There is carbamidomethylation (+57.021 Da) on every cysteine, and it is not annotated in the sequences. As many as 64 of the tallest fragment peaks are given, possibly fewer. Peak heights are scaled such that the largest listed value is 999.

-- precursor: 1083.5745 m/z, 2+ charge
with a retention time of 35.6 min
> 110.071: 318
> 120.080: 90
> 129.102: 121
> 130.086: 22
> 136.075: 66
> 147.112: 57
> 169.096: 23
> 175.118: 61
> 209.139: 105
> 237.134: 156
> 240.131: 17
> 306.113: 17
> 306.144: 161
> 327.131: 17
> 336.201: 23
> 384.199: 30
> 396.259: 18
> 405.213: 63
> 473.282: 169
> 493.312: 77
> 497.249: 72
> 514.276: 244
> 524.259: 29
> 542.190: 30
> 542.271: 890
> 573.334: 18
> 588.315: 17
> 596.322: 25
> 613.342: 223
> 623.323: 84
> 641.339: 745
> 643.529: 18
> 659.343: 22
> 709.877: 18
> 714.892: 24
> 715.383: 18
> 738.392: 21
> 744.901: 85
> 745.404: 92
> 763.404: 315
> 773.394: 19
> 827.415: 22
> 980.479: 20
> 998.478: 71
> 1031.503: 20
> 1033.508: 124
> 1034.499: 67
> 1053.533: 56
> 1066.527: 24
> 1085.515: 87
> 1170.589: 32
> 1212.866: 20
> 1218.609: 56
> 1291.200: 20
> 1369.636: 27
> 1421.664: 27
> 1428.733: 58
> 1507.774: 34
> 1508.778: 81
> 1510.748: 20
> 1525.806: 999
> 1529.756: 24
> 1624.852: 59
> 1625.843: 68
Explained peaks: 110.071 (Imm-H), 120.080 (Imm-F), 136.075 (Imm-Y), 175.118 (y1), 209.139 (internal-VH-CO), 237.134 (internal-VH), 306.144 (b3), 336.201 (internal-VHV), 384.199 (internal-FVH), 396.259 (internal-PLGK), 405.213 (b4), 473.282 (y4), 493.312 (internal-PPLGK), 514.276 (a5), 524.259 (b5-H2O), 542.271 (b5), 588.315 (y5), 613.342 (a6), 623.323 (b6-H2O), 641.339 (b6), 659.343 (y6), 714.892 (y13^2), 738.392 (b7), 745.404 (b14-H2O^2), 763.404 (y14^2), 773.394 (y7), 1033.508 (y9), 1218.609 (y11), 1428.733 (y13), 1507.774 (y14-H2O), 1508.778 (y14-NH3), 1525.806 (y14), 1624.852 (y15), 1625.843 (y15 isotope)
Proposed peptides: {"SAFVHVPPLGKPYNADQLGR": "99%"}
Calculated monoisotopic mass: 2165.1382 Da; Mass error: -1.7 ppm; Intensity explained: 83%; From protein: Pyroglutamyl-peptidase 1 (PGPEP1, Q9NXJ5); Protein's organism: Homo sapiens; Order not fixed by the main ion series: S1-F3, P8-L9, G10-K11, P12-Y13, Q17-G19

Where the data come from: organism=Homo sapiens. Recorded for this sample: run type: fraction series; strain: MHCC97H; material: cells; health: hepatocellular carcinoma; method: Q Exactive, data-dependent LC-MS/MS. Spectra were acquired by HCD fragmentation.